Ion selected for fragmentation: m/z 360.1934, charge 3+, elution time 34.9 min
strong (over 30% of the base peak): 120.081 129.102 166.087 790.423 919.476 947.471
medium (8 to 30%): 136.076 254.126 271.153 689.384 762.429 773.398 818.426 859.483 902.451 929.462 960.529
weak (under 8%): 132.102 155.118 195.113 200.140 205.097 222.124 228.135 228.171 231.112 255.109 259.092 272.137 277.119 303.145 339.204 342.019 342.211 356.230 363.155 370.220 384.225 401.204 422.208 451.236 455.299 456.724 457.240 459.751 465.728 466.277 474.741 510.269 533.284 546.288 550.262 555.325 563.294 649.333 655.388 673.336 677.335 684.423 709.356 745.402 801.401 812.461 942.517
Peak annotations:
y(1) +L 132.10
y(4) +REE 546.29
y(5) +Y 709.36
b(2) +NR 271.15
b(3) +V 370.22
b(4) +Y 533.28
b(5) +R 689.38
b(6) +E 818.43
b(7) +E 947.47
b(2)-NH3 254.13
b(6)-NH3 801.40
b(6)-NH3 2+ 401.20
b(7)-H2O 929.46
b(7)-NH3 2+ 465.73
a(7) 919.48
immonium Y 136.08
What it could be:
  NRVYREEL (99%)
Matched intensity: 38%
Cleavages seen: 6 of 7
Protein's organism: Homo sapiens
Neutral mass: 1077.558 Da

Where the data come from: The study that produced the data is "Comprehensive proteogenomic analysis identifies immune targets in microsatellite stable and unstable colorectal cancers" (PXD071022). The analysed material came from Homo sapiens. Which protease was used? None; the peptides were measured undigested. Instrument used: Orbitrap Ascend.